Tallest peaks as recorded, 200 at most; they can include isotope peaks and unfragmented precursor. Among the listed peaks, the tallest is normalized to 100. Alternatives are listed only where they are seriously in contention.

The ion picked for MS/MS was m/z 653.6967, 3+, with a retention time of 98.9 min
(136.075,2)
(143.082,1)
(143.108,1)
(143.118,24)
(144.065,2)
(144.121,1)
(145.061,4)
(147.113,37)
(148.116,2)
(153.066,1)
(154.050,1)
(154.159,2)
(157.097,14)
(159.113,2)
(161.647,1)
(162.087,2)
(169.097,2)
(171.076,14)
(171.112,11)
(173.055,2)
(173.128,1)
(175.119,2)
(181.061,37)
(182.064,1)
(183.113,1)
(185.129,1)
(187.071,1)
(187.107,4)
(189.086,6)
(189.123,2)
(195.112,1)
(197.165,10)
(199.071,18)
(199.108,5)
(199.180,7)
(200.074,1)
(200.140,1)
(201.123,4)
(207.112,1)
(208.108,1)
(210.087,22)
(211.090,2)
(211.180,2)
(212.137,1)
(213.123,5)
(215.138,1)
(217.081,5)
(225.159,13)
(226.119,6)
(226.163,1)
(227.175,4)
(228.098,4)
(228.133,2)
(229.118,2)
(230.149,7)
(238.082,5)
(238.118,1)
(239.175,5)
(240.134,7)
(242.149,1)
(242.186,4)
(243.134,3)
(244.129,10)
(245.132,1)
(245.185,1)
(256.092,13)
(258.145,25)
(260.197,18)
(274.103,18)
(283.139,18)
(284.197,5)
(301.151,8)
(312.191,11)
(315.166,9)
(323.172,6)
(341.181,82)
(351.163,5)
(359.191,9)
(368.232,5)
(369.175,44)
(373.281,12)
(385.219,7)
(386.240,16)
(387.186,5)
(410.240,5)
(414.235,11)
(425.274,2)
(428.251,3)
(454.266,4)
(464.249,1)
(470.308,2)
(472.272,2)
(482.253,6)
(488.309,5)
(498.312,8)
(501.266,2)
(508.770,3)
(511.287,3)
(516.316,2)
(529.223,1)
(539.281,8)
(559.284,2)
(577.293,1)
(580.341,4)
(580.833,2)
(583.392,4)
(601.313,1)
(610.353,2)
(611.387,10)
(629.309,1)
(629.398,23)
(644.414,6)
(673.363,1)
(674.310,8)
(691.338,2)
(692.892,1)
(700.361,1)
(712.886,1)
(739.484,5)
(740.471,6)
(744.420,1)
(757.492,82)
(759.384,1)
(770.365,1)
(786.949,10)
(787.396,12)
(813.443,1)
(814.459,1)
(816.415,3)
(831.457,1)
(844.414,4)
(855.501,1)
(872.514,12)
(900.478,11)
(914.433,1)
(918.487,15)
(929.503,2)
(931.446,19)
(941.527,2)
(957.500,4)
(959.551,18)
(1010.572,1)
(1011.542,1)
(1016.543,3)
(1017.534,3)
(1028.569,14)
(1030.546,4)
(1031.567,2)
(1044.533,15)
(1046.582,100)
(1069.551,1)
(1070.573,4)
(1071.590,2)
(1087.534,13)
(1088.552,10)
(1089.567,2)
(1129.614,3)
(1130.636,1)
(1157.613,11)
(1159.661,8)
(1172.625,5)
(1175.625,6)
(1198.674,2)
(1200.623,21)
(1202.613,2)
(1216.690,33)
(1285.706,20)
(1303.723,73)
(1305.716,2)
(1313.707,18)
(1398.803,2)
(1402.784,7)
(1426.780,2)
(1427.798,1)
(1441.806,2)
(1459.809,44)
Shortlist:
  ESGLLGVSGISSDLRDLIK, 99%
Mods: none | Chemical formula: C84H147N23O30 | Explained intensity: 56% | From protein: Acetate kinase (ackA, A0A0B6ANN3) | Location: 269-287 | Protein's organism: Priestia megaterium | Order taken from the database: E1-S2
Explained peaks: [(147.113, "y1"), (260.197, "y2"), (373.281, "y3"), (488.309, "y4"), (644.414, "y5"), (757.492, "y6"), (872.514, "y7"), (959.551, "y8"), (1046.582, "y9"), (1159.661, "y10"), (580.341, "y10++"), (1216.690, "y11"), (1303.723, "y12"), (1402.784, "y13"), (1459.809, "y14"), (786.949, "y15++"), (217.081, "b2"), (274.103, "b3"), (387.186, "b4"), (242.186, "y2-H2O"), (739.484, "y6-H2O"), (740.471, "y6-NH3"), (855.501, "y7-NH3"), (428.251, "y7-NH3++"), (1028.569, "y9-H2O"), (1198.674, "y11-H2O"), (1285.706, "y12-H2O"), (692.892, "y13-H2O++"), (1441.806, "y14-H2O"), (199.071, "b2-H2O"), (256.092, "b3-H2O"), (369.175, "b4-H2O"), (539.281, "b6-H2O"), (1069.551, "b12-H2O"), (189.086, "a2"), (359.191, "a4"), (143.118, "int. GL-CO"), (145.061, "int. SG"), (157.097, "int. GV"), (159.113, "int. VS-CO"), (169.097, "int. VS-H2O"), (171.112, "int. GL"), (173.128, "int. IS-CO"), (183.113, "int. IS-H2O"), (187.107, "int. VS"), (199.180, "int. LL-CO"), (201.123, "int. IS"), (226.119, "int. GVS-H2O"), (227.175, "int. LL"), (229.118, "int. DL"), (240.134, "int. SGL-H2O"), (244.129, "int. GVS"), (258.145, "int. SGL"), (284.197, "int. GLL"), (301.151, "int. GVSG"), (385.219, "int. DLR"), (144.121, "int. GL-CO M+1"), (148.116, "y1 M+1"), (200.074, "b2-H2O M+1"), (245.132, "int. GVS M+1")]

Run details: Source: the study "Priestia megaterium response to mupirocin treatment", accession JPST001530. Sample species: Priestia megaterium NBRC 15308 = ATCC 14581. Conditions of this sample: strain: NBRC 15308 (ATCC 14581). Digested with trypsin. Acquisition instrument: Q Exactive.